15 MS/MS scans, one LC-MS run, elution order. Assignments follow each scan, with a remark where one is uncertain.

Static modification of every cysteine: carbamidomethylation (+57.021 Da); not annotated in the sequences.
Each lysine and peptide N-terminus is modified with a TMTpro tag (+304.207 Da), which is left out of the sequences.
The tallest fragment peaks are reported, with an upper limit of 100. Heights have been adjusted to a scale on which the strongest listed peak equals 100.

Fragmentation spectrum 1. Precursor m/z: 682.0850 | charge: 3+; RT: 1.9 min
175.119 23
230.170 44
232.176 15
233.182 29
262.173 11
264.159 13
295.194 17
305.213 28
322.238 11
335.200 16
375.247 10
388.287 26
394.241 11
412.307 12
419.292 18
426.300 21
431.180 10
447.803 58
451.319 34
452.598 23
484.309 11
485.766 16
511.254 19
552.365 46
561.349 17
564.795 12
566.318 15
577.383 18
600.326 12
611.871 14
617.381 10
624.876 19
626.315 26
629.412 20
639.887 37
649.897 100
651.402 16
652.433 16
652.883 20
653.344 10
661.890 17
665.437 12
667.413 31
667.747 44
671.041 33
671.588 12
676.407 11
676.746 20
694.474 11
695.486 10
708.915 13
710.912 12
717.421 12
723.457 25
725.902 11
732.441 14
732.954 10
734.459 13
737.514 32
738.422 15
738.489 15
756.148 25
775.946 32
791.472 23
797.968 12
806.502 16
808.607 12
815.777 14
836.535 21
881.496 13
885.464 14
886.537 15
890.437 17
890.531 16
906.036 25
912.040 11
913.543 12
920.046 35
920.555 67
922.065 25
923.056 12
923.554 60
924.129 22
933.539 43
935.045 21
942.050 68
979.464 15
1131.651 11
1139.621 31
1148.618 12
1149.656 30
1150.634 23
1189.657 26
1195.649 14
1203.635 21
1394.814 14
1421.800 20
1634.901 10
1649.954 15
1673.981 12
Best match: KEREAELGAK isolated at M+1
Certainty: 30%
Assignments:
305.213  intact tag
451.319  y(1)
611.871  b(5)^2+
676.407  b(6)^2+
737.514  b(1)

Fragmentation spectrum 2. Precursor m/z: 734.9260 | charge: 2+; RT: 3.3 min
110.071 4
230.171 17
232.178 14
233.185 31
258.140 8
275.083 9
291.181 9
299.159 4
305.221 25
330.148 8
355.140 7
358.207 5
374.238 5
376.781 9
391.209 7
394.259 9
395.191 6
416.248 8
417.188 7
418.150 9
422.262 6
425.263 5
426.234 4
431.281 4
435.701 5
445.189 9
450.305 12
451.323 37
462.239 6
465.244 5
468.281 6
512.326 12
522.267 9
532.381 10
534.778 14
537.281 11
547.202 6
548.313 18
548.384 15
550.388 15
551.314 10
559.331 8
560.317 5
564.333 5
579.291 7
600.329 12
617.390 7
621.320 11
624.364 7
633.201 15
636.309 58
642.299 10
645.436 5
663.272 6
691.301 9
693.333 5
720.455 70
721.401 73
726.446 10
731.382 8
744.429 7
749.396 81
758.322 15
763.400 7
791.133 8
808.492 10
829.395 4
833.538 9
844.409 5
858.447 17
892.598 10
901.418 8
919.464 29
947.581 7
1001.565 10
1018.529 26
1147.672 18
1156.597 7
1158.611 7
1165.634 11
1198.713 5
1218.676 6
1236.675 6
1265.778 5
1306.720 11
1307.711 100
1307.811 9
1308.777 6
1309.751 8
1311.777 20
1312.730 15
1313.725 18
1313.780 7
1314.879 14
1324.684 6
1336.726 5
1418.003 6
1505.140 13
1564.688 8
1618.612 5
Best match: CGGGLP[Oxidation]GVK
Certainty: 75%
Assignments:
451.323  y(1)
465.244  b(1)
522.267  b(2)
532.381  y(2)-H2O
550.388  y(2)
579.291  b(3)
636.309  b(4)
720.455  y(4)
721.401  a(5)
731.382  b(5)-H2O
749.396  b(5)
833.538  y(5)
919.464  b(7)
947.581  y(7)
1018.529  b(8)

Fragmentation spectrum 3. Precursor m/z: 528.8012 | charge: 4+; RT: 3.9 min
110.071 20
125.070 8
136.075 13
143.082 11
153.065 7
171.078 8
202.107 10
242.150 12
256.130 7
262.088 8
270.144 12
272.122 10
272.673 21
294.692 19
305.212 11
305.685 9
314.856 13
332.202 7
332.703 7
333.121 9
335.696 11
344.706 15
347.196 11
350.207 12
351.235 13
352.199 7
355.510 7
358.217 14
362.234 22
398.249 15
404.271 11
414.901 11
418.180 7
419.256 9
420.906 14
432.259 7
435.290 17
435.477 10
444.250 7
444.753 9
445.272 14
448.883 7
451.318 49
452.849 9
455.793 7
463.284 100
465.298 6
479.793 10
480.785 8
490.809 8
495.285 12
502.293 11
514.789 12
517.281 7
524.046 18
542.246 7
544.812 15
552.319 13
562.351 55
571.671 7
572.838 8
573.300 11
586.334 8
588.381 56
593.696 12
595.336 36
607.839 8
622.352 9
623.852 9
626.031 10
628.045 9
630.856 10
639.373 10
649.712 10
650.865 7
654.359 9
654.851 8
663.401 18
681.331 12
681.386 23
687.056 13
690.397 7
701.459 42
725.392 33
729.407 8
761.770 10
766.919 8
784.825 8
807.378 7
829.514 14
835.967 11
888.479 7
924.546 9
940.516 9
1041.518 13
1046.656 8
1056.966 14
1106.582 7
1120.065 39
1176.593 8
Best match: GTVTSTATCVQLHK isolated at M+1
Certainty: 99%
Calculated mass: 2110.1702 Da
Cleavages seen: 12 of 13
Assignments:
110.071  H immonium
242.150  int(QL)
294.692  y(2)^2+
305.212  intact tag
333.121  int(ATC)
351.235  y(3)^2+
362.234  b(1)
420.906  y(8)^3+
435.290  a(2)
445.272  b(2)-H2O
451.318  y(1)
463.284  b(2)
517.281  y(11)^3+
524.046  precursor-H2O^4+
544.812  y(6)^2+
562.351  b(3)
586.334  y(7)-H2O^2+
588.381  y(2)
595.336  y(7)^2+
630.856  y(8)^2+
663.401  b(4)
681.386  y(9)^2+
701.459  y(3)
829.514  y(4)

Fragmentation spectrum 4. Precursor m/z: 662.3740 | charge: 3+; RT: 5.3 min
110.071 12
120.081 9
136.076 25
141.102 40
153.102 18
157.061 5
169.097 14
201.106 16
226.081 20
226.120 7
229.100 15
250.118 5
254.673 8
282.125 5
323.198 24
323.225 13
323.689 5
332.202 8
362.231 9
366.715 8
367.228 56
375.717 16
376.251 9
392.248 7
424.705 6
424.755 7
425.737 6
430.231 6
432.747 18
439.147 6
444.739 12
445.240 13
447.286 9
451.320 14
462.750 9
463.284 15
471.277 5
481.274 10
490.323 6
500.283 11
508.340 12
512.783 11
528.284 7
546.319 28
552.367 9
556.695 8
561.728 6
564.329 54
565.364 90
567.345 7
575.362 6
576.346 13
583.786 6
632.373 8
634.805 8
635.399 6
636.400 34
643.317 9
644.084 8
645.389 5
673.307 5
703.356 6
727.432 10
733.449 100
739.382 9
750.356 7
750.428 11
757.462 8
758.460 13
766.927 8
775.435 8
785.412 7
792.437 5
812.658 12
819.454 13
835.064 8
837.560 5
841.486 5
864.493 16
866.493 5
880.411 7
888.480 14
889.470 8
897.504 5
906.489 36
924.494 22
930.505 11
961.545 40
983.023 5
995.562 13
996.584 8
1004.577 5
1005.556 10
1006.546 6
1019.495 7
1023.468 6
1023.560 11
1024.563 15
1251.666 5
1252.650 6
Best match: SATVSSSVPMPAGGK isolated at M+1
Certainty: 99%
Calculated mass: 1983.0956 Da
Cleavages seen: 12 of 14
Assignments:
141.102  int(PA-CO)
169.097  int(PA)
201.106  int(PM-CO)
226.120  int(PAG)
229.100  int(PM)
254.673  y(2)^2+
367.228  y(5)^2+
392.248  b(1)
432.747  y(6)^2+
451.320  y(1)
463.284  b(2)
481.274  y(7)^2+
508.340  y(2)
546.319  b(3)-H2O
564.329  b(3)
565.364  y(3)
636.400  y(4)
645.389  b(4)-H2O
733.449  y(5)
750.428  b(5)
819.454  b(6)-H2O
864.493  y(6)
906.489  b(7)-H2O
924.494  b(7)
961.545  y(7)
995.562  a(8)
1005.556  b(8)-H2O
1023.560  b(8)
1024.563  b(8) M+1
1251.666  b(10)

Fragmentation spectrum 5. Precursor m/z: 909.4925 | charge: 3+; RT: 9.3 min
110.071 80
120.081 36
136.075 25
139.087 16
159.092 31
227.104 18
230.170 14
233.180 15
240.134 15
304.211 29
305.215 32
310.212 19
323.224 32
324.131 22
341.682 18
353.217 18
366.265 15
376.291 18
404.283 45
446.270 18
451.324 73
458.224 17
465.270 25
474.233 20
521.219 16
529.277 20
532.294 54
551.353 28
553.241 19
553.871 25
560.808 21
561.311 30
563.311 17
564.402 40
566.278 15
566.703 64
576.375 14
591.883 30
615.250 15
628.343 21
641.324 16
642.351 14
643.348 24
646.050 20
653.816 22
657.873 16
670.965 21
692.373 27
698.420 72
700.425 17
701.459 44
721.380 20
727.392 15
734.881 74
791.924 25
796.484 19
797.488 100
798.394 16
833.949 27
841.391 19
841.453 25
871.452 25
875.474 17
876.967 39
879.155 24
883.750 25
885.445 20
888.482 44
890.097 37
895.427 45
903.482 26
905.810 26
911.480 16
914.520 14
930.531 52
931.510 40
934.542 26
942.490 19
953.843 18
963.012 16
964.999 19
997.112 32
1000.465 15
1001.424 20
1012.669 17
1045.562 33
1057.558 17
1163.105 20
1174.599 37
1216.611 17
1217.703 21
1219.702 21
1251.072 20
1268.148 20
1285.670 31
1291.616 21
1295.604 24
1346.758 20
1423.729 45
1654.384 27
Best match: VFFVHEGYQGLVDGGDHIK isolated at M+1
Certainty: 99%
Calculated mass: 2724.4521 Da
Cleavages seen: 15 of 18
Assignments:
110.071  H immonium
120.081  F immonium
136.075  Y immonium
305.215  intact tag
324.131  int(HEG)
376.291  a(1)
404.283  b(1)
451.324  y(1)
532.294  b(6)^2+
551.353  b(2)
560.808  b(7)^2+
561.311  b(7)^2+ M+1
564.402  y(2)
642.351  b(8)^2+
657.873  y(10)^2+
698.420  b(3)
701.459  y(3)
734.881  b(10)^2+
797.488  b(4)
903.482  precursor-NH3^3+
930.531  y(6)
934.542  b(5)
964.999  y(15)^2+
1045.562  y(7)

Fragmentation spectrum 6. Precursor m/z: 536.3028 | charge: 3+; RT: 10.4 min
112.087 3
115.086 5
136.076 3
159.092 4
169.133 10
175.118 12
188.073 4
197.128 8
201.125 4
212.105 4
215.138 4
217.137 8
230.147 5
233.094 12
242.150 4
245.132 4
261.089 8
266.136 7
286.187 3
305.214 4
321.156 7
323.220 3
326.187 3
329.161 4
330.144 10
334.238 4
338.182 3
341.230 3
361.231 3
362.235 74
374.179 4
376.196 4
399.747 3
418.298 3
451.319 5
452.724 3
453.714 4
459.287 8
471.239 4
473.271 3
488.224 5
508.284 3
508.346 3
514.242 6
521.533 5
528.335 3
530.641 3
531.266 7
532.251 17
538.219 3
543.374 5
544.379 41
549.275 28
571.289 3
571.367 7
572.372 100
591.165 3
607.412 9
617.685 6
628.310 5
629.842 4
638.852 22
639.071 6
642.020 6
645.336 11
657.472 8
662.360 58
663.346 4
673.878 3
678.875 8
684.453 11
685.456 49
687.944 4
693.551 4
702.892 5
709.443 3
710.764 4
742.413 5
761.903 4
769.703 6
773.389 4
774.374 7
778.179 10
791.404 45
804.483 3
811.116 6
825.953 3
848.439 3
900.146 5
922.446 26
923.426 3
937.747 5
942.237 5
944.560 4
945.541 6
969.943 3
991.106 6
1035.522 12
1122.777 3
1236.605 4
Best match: GPILMELQT[Dehydrated]YR
Certainty: 90%
Calculated mass: 1605.8873 Da
Cleavages seen: 9 of 10
Assignments:
112.087  R-NH3 immonium
136.076  Y immonium
175.118  y(1)
217.137  int(LM-CO)
233.094  int(ME-CO)
242.150  int(LQ)
245.132  int(LM)
261.089  int(ME)
266.136  y(4)-H2O^2+
305.214  intact tag
321.156  y(2)-NH3
334.238  a(1)
338.182  y(2)
362.235  b(1)
452.724  y(7)-H2O^2+
459.287  b(2)
531.266  y(4)-H2O
532.251  y(4)-NH3
544.379  a(3)
549.275  y(4)
572.372  b(3)
645.336  y(5)-NH3
662.360  y(5)
685.456  b(4)
773.389  y(6)-H2O
774.374  y(6)-NH3
791.404  y(6)
922.446  y(7)
945.541  b(6)
1035.522  y(8)

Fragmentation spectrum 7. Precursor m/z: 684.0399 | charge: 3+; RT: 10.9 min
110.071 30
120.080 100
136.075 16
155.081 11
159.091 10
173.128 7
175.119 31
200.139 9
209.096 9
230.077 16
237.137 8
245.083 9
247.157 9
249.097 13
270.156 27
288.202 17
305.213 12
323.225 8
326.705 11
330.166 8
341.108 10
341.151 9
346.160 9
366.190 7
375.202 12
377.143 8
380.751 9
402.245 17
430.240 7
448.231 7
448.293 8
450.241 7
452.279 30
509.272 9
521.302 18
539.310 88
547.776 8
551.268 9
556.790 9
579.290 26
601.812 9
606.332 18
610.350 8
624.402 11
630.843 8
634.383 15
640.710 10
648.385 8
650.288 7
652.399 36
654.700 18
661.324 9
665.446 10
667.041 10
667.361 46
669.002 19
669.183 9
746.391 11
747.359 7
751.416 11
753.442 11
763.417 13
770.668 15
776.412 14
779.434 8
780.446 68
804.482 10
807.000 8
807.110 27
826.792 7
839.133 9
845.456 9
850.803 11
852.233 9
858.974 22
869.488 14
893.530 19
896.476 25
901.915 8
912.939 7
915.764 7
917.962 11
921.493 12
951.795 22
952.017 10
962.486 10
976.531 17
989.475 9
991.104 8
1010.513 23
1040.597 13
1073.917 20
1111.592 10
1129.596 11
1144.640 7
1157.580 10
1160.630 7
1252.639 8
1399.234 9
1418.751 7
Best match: FSLEN[Deamidated]NFLLQHNIR
Certainty: 75%
Other contenders: FSLENN[Deamidated]FLLQHNIR (prob. 10%)
Assignments (top candidate):
110.071  H immonium
120.080  F immonium
175.119  y(1)
230.077  int(N[Deamidated]N)
270.156  y(4)^2+
288.202  y(2)
305.213  intact tag
330.166  int(SLE)
375.202  int(NFL)
377.143  int(N[Deamidated]NF)
402.245  y(3)
452.279  b(1)
521.302  b(2)-H2O
539.310  b(2)
624.402  a(3)
634.383  b(3)-H2O
652.399  b(3)
667.361  y(5)
780.446  y(6)
893.530  y(7)
896.476  b(5)
1010.513  b(6)
1040.597  y(8)
1157.580  b(7)
1252.639  b(8)-H2O

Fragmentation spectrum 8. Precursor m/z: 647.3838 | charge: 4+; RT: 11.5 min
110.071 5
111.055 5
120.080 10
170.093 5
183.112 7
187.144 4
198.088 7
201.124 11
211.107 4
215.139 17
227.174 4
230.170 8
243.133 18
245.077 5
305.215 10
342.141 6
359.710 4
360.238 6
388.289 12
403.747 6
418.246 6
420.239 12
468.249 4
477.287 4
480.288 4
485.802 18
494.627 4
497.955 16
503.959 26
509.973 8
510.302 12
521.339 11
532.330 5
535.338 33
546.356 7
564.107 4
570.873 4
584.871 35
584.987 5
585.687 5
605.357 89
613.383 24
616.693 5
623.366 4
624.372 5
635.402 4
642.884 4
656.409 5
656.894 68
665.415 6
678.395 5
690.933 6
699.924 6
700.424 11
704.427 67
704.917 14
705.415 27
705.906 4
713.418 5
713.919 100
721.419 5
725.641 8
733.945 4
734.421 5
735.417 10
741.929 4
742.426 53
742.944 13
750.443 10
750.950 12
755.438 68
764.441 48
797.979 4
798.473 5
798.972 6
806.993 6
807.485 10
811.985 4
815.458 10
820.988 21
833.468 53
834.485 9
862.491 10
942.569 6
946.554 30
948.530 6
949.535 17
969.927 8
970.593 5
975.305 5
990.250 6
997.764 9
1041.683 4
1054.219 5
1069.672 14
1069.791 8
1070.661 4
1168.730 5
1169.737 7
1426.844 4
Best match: DRLPLAVVGSNTIIEVN[Ammonia-loss]GK
Certainty: 75%
Assignments:
187.144  int(TI-CO)
215.139  int(TI)
227.174  int(II)
243.133  int(IE)
305.215  intact tag
420.239  b(1)
477.287  b(6)-NH3^2+
485.802  b(6)^2+
535.338  b(7)^2+
584.871  b(8)^2+
605.357  y(3)
613.383  b(9)^2+
642.884  precursor-H2O^4+
656.894  b(10)^2+
704.427  y(4)
704.917  b(11)-H2O^2+
705.415  b(11)-NH3^2+
713.919  b(11)^2+
755.438  b(12)-H2O^2+
764.441  b(12)^2+
811.985  b(13)-H2O^2+
815.458  y(5)-H2O
820.988  b(13)^2+
833.468  y(5)
946.554  y(6)
949.535  y(16)^2+
970.593  b(6)
1069.672  b(7)
1168.730  b(8)
1169.737  b(8) M+1
1426.844  b(11)

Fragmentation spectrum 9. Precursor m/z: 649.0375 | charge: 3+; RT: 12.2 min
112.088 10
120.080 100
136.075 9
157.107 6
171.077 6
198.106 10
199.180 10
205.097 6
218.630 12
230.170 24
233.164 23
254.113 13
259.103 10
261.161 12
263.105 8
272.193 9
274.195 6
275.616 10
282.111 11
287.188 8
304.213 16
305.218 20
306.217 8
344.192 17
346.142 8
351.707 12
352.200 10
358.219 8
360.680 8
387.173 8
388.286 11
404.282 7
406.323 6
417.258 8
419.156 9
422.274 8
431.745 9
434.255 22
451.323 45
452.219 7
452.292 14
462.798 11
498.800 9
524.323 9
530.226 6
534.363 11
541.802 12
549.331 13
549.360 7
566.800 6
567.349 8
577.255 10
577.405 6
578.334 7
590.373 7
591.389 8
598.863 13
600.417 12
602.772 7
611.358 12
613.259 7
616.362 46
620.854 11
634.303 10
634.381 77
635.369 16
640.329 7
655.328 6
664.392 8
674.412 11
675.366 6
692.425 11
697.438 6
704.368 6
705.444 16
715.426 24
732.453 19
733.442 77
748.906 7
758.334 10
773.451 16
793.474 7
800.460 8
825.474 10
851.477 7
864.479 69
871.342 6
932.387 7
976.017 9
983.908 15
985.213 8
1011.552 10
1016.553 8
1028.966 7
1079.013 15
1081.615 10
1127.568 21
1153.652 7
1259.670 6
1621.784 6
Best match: ELSVMFIETS[Dehydrated]AK
Certainty: 60%
Other contenders: ELSVMFIET[Dehydrated]SAK (prob. 25%)
Assignments (top candidate):
120.080  F immonium
287.188  y(3)-H2O^2+
434.255  b(1)
451.323  y(1)
591.389  y(3)
616.362  b(3)-H2O
634.381  b(3)
674.412  y(4)-H2O
692.425  y(4)
705.444  a(4)
715.426  b(4)-H2O
733.442  b(4)
864.479  b(5)
1011.552  b(6)
1081.615  y(7)

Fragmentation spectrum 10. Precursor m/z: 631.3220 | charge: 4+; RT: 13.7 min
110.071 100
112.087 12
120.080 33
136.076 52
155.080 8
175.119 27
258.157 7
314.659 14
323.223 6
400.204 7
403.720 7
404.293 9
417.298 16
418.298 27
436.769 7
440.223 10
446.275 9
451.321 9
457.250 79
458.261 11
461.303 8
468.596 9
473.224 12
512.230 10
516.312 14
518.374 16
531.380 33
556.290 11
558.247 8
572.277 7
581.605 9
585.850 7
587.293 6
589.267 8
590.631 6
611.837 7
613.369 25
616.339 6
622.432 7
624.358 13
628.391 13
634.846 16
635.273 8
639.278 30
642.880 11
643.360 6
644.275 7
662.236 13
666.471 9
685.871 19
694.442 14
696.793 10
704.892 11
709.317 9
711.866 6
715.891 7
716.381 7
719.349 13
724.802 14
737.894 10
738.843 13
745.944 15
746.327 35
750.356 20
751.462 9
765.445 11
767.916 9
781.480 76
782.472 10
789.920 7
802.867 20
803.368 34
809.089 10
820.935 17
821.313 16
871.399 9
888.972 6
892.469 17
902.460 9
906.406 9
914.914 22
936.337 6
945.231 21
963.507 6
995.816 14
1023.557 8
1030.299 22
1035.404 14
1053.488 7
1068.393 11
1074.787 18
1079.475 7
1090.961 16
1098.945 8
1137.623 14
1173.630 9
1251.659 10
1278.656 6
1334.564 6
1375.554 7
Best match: unidentified

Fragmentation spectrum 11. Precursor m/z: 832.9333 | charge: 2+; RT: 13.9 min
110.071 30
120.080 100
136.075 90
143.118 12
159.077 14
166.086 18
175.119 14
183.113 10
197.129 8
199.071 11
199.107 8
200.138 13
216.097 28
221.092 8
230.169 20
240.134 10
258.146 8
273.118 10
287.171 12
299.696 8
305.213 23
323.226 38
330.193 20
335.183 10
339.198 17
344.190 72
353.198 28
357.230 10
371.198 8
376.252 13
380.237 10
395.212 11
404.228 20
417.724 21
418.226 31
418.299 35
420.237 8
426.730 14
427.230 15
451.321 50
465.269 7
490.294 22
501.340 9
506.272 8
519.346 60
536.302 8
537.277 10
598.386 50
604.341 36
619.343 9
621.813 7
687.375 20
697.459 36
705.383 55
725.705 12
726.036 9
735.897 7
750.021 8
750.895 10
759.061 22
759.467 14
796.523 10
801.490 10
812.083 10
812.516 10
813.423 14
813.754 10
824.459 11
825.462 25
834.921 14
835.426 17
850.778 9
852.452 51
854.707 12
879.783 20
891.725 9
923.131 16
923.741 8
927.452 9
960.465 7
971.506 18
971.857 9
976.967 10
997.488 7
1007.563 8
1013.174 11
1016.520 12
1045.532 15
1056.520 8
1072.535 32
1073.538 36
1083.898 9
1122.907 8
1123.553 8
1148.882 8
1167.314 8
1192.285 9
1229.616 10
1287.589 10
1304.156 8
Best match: ANNTFYGLSAGVF
Certainty: 99%
Calculated mass: 1663.8531 Da
Cleavages seen: 7 of 12
Assignments:
120.080  F immonium
136.075  Y immonium
166.086  y(1)
216.097  int(SAG)
240.134  int(GLS-H2O)
258.146  int(GLS)
305.213  intact tag
376.252  b(1)
490.294  b(2)
604.341  b(3)
687.375  b(4)-H2O
705.383  b(4)
813.423  y(8)
824.459  a(5)
835.426  b(5)-NH3
852.452  b(5)
1072.535  b(7)
1073.538  b(7) M+1

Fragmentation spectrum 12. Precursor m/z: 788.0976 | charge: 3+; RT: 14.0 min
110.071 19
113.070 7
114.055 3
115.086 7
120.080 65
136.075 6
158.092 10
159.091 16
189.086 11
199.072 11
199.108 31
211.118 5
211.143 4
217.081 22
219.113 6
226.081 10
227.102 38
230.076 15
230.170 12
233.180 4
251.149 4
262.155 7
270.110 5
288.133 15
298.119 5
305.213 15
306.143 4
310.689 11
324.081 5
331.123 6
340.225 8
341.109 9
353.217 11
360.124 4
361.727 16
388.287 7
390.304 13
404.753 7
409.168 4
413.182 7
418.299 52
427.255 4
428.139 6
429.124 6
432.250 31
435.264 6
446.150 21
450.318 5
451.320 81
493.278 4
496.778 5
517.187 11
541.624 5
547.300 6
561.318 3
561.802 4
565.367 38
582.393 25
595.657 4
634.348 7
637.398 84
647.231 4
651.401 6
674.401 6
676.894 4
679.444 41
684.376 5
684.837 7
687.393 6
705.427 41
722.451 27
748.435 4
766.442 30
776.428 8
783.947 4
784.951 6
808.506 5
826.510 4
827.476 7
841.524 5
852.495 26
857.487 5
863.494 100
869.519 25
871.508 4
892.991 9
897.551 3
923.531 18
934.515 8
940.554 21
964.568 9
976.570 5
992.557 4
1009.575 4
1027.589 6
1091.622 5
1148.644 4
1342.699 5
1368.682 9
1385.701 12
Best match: LFSRDAPGREDNTFK isolated at M+1
Certainty: 98%
Calculated mass: 2360.2734 Da
Cleavages seen: 8 of 14
Assignments:
120.080  F immonium
390.304  a(1)
404.753  b(4)^2+
418.299  b(1)
451.320  y(1)
565.367  b(2)
684.376  y(9)^2+
808.506  b(4)
923.531  b(5)
976.570  b(6)-H2O
1091.622  b(7)
1148.644  b(8)

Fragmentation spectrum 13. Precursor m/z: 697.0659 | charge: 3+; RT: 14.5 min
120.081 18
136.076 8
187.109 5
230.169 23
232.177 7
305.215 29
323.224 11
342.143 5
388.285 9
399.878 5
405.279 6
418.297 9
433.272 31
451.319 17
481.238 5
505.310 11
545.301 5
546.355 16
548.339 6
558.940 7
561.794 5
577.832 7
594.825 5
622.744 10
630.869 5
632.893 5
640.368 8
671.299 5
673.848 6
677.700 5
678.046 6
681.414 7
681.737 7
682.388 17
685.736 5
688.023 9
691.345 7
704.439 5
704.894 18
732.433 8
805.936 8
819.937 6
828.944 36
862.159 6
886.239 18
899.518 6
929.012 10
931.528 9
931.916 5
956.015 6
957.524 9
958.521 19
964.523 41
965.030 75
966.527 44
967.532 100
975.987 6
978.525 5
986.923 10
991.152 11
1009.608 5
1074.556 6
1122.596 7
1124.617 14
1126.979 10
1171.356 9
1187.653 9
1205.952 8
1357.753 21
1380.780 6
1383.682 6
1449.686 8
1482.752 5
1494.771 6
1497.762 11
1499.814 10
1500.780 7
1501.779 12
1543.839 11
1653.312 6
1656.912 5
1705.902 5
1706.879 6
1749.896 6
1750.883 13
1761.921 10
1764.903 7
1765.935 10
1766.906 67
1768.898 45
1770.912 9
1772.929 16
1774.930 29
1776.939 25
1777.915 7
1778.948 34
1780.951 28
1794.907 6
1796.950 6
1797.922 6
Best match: QLWGLLIEETEK, carrying a sodium ion in place of a proton (+21.982 Da) at an undetermined site
Certainty: 40%
Assignments:
305.215  intact tag
405.279  a(1)
433.272  b(1)
451.319  y(1)
481.238  y(5)^2+
546.355  b(2)
681.414  y(3)
704.439  a(3)
732.433  b(3)
1074.556  y(6)
1187.653  y(7)
1357.753  y(9)
1543.839  y(10)
1656.912  y(11)

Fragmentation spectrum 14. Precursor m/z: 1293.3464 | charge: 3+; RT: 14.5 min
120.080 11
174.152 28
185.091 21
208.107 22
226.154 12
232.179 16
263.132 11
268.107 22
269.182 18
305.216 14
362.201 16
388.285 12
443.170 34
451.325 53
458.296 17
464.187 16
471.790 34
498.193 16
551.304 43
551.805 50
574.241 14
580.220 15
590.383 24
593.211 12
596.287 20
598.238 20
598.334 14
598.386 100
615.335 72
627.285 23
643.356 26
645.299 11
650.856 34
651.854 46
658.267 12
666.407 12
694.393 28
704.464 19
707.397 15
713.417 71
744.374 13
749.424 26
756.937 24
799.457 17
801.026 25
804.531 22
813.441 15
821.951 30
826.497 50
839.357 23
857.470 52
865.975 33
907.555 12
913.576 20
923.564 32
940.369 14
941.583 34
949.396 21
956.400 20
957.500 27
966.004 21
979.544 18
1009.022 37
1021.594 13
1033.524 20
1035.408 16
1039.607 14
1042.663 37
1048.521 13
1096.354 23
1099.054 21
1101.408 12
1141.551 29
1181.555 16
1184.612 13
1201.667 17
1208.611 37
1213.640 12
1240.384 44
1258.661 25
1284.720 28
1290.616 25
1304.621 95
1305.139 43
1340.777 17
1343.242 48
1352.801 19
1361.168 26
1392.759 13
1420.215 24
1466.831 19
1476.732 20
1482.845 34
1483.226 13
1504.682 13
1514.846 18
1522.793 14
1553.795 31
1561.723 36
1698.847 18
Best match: TALLTHCQALTQACGYTEAETIVNVLDFK isolated at M+2
Certainty: 99%
Calculated mass: 3875.0094 Da
Cleavages seen: 17 of 28
Assignments:
120.080  F immonium
305.216  intact tag
451.325  y(1)
551.304  b(7)^2+
551.805  b(7)^2+ M+1
590.383  b(3)
598.386  y(2)
615.335  b(8)^2+
650.856  b(9)^2+
707.397  b(10)^2+
713.417  y(3)
804.531  b(5)
813.441  b(12)-NH3^2+
821.951  b(12)^2+
826.497  y(4)
857.470  b(13)^2+
907.555  y(5)-H2O
913.576  a(6)
923.564  b(6)-H2O
941.583  b(6)
966.004  b(15)^2+
1021.594  y(6)-H2O
1039.607  y(6)
1304.621  b(21)-NH3^2+
1352.801  y(9)
1361.168  b(22)-NH3^2+
1514.846  b(11)

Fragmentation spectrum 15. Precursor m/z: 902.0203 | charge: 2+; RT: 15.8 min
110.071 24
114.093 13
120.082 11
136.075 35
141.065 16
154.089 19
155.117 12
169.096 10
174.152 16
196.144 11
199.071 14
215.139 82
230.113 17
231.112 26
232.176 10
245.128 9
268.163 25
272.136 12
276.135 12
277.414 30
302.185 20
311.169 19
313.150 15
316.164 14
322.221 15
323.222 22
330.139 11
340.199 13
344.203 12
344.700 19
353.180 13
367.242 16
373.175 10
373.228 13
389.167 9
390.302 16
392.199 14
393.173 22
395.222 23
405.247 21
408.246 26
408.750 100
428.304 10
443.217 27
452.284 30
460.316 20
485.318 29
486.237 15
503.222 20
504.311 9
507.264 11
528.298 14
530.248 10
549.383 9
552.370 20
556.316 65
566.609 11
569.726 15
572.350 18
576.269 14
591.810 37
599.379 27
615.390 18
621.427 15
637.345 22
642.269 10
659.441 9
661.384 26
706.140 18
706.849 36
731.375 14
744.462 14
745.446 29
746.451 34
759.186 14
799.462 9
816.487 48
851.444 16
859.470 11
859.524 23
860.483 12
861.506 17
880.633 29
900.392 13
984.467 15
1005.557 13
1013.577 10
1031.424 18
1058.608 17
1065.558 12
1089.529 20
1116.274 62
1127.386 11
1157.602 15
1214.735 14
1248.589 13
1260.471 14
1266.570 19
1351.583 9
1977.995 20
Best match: AQIQAVIDANIFPV
Certainty: 40%
Assignments:
120.082  F immonium
215.139  y(2)
504.311  b(2)
599.379  b(3)-H2O
745.446  b(4)
799.462  b(5)-NH3
816.487  b(5)

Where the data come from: Organism of origin: Homo sapiens. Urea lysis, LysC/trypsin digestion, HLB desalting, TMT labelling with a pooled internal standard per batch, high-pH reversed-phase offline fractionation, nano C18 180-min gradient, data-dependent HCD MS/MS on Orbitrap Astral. Proteins were cut into peptides with trypsin. For these measurements the instrument was Orbitrap Astral and fragmentation was done by HCD.